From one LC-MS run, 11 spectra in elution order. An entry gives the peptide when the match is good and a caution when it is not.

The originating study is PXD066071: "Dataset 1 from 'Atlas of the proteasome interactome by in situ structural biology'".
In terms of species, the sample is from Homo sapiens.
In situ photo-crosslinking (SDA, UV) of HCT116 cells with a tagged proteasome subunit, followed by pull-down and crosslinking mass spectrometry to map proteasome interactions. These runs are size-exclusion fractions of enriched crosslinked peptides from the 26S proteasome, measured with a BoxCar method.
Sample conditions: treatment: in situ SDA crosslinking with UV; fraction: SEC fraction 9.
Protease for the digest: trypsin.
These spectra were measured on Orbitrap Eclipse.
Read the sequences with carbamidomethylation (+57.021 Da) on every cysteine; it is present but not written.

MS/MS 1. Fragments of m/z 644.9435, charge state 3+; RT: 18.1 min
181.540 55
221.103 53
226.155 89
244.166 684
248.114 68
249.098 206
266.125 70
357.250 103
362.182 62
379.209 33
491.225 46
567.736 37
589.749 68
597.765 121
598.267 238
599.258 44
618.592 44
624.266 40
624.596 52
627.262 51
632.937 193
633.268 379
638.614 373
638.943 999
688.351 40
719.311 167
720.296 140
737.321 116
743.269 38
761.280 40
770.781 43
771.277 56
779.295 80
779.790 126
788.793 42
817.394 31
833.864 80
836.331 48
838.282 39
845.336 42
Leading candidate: QHLENDPGSNEDTDIPK, carrying an aluminium ion in place of three protons (+23.958 Da) at an undetermined site
Certainty: 0.40
Peak identities: [(638.943, "p-H2O+++"), (244.166, "y(2)"), (249.098, "b(2)-NH3"), (779.790, "b(14)-H2O++"), (357.250, "y(3)"), (226.155, "y(2)-H2O"), (266.125, "b(2)"), (248.114, "b(2)-H2O"), (362.182, "b(3)-NH3"), (836.331, "b(15)-H2O++"), (491.225, "b(4)-NH3"), (845.336, "b(15)++"), (788.793, "b(14)++"), (688.351, "y(6)"), (761.280, "b(6)"), (743.269, "b(6)-H2O"), (379.209, "b(3)"), (817.394, "y(7)")]

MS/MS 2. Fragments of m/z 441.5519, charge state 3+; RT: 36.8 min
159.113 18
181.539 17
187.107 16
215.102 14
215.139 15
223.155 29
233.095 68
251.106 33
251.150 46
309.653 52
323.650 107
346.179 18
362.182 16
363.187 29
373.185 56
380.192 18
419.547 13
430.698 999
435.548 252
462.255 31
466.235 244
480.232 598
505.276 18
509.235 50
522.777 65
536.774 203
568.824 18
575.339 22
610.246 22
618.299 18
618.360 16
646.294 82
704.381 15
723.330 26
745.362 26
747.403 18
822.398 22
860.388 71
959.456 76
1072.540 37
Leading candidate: HLEEHVDVLMT
Certainty: 0.99
Peak identities: [(430.698, "b(7)++"), (480.232, "b(8)++"), (435.548, "p-H2O+++"), (536.774, "b(9)++"), (323.650, "b(5)++"), (646.294, "b(5)"), (959.456, "b(8)"), (860.388, "b(7)"), (233.095, "y(2)-H2O"), (373.185, "b(6)++"), (509.235, "b(4)"), (251.150, "b(2)"), (1072.540, "b(9)"), (251.106, "y(2)"), (223.155, "a(2)"), (745.362, "b(6)"), (380.192, "b(3)"), (346.179, "y(3)-H2O"), (618.299, "a(5)"), (187.107, "int VD-CO"), (362.182, "b(3)-H2O"), (215.102, "int VD")]

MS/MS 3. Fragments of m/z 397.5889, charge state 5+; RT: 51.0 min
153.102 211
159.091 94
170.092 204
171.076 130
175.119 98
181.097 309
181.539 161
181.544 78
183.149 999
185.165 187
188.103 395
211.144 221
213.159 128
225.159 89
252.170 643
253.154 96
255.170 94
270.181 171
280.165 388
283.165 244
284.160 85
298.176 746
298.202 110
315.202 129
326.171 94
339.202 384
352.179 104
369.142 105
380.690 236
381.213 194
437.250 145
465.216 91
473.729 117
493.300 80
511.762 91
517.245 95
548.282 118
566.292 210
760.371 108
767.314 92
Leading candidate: LVGSQEELASWGHEYVR, carrying an aluminium ion in place of three protons (+23.958 Da) at an undetermined site
Certainty: 0.90
Peak identities: [(252.170, "b(3)-H2O"), (339.202, "b(4)-H2O"), (380.690, "y(6)++"), (566.292, "y(4)"), (185.165, "a(2)"), (270.181, "b(3)"), (437.250, "y(3)"), (213.159, "b(2)"), (548.282, "y(4)-H2O"), (473.729, "y(7)++"), (760.371, "y(6)"), (352.179, "y(5)++"), (175.119, "y(1)"), (517.245, "y(8)++"), (159.091, "Imm-W"), (767.314, "b(7)"), (465.216, "y(7)-NH3++")]

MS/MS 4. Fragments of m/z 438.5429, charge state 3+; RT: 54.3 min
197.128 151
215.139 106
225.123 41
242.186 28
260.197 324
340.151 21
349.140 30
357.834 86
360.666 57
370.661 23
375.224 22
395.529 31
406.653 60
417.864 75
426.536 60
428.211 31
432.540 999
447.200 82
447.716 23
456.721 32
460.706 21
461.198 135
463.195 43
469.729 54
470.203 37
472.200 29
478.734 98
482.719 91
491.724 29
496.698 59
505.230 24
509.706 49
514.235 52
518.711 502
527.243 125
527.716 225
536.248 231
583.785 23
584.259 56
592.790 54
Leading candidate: no peptide assigned

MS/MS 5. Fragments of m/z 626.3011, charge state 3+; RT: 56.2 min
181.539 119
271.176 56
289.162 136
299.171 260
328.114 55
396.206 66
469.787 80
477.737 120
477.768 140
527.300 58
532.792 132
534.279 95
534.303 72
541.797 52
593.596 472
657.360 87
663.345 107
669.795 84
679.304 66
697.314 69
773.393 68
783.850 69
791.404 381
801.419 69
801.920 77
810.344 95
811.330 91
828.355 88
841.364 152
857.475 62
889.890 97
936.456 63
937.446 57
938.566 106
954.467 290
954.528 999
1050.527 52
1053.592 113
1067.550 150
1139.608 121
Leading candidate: HPVSLEQYLMEGS(-h2o)YNK
Certainty: 0.15
Also possible: HPVSLEQYLME(-h2o)GSYNK [0.10]
Peak identities for the first candidate: [(791.404, "b(7)"), (954.467, "b(8)"), (1067.550, "b(9)"), (477.737, "b(8)++"), (663.345, "b(6)"), (534.279, "b(9)++"), (810.344, "y(7)"), (534.303, "b(5)"), (773.393, "b(7)-H2O"), (396.206, "b(7)++"), (679.304, "y(6)"), (936.456, "b(8)-H2O"), (937.446, "b(8)-NH3"), (1050.527, "b(9)-NH3")]

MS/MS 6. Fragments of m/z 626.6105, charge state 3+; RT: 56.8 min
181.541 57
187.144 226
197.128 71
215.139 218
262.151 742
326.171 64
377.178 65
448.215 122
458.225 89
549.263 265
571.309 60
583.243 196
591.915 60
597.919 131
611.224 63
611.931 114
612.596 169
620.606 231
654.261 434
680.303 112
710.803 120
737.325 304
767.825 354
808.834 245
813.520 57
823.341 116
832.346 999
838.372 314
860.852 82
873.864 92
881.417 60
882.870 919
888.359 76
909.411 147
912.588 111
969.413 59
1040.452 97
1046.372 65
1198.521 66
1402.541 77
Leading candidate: not identified

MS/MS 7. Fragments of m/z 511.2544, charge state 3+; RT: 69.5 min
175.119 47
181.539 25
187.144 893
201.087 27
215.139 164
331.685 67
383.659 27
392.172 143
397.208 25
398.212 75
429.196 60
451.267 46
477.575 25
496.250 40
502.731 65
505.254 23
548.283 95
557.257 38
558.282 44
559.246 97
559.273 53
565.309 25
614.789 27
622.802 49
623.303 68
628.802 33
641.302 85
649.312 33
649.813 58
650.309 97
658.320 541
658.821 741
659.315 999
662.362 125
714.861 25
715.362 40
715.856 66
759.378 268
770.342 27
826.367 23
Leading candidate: no peptide assigned

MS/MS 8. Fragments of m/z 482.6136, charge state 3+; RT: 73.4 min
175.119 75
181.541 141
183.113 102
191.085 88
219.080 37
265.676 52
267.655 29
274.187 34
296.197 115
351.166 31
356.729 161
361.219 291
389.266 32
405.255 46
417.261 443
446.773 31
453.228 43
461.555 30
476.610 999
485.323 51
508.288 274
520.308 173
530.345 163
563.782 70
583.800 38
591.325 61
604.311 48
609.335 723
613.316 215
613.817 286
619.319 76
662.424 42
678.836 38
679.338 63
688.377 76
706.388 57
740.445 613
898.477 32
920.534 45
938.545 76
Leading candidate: RFILN(-nh3)LPTFSVR
Certainty: 0.75
Peak identities: [(476.610, "p-H2O+++"), (609.335, "y(5)"), (740.445, "b(6)"), (417.261, "b(3)"), (361.219, "y(3)"), (508.288, "y(4)"), (530.345, "b(4)"), (938.545, "b(8)"), (688.377, "y(6)-H2O"), (175.119, "y(1)"), (591.325, "y(5)-H2O"), (706.388, "y(6)"), (265.676, "b(4)++"), (920.534, "b(8)-H2O"), (274.187, "y(2)"), (389.266, "a(3)"), (898.477, "y(8)-H2O")]

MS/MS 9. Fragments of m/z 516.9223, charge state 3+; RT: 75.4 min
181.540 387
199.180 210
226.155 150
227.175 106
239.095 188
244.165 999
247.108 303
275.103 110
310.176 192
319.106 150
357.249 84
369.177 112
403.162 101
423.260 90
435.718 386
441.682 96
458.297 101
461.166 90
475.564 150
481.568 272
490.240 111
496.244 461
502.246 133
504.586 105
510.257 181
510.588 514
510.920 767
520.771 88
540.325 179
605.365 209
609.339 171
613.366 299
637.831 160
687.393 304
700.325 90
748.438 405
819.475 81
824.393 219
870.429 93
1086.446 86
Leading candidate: QYETIGLDFTIPK with an aluminium ion in place of three protons (+23.958 Da); the site is not settled
Certainty: 0.40
Peak identities: [(244.165, "y(2)"), (510.920, "p-H2O+++"), (605.365, "y(5)"), (226.155, "y(2)-H2O"), (275.103, "b(2)-NH3"), (403.162, "b(3)-H2O"), (458.297, "y(4)"), (357.249, "y(3)")]

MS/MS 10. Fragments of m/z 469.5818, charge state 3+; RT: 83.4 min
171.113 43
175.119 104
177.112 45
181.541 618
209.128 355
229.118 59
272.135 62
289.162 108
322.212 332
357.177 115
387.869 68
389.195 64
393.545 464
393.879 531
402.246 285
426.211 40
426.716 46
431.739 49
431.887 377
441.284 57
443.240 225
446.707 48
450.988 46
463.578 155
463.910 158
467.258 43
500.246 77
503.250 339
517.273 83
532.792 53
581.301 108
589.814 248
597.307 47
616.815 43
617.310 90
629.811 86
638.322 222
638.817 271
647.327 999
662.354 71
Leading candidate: LDNLVAILDINR + a calcium ion in place of two protons (+37.947 Da) (site open)
Certainty: 0.90
Peak identities: [(647.327, "y(11)++"), (393.879, "y(10)+++ 13C"), (393.545, "y(10)+++"), (431.887, "y(11)+++"), (402.246, "y(3)"), (638.817, "y(11)-NH3++"), (589.814, "y(10)++"), (638.322, "y(11)-H2O++"), (463.910, "p-NH3+++"), (463.578, "p-H2O+++"), (289.162, "y(2)"), (581.301, "y(10)-NH3++"), (175.119, "y(1)"), (272.135, "y(2)-NH3"), (229.118, "b(2)"), (532.792, "y(9)++"), (426.716, "y(7)++")]

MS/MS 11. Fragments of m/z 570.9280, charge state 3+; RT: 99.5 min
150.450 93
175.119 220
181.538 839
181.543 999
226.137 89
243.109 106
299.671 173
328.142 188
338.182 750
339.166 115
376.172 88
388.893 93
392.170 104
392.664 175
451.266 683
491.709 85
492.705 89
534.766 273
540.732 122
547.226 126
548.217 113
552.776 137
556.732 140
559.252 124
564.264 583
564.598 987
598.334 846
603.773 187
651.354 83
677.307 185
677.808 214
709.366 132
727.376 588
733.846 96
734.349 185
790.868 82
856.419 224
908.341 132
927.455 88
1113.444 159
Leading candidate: QNLFQEAEEFLYR, carrying an aluminium ion in place of three protons (+23.958 Da) at an undetermined site
Certainty: 0.90
Peak identities: [(598.334, "y(4)"), (338.182, "y(2)"), (451.266, "y(3)"), (727.376, "y(5)"), (856.419, "y(6)"), (175.119, "y(1)"), (299.671, "y(4)++"), (1113.444, "b(9)"), (709.366, "y(5)-H2O"), (540.732, "y(8)++"), (339.166, "b(3)-NH3"), (243.109, "b(2)"), (226.137, "y(3)++"), (927.455, "y(7)")]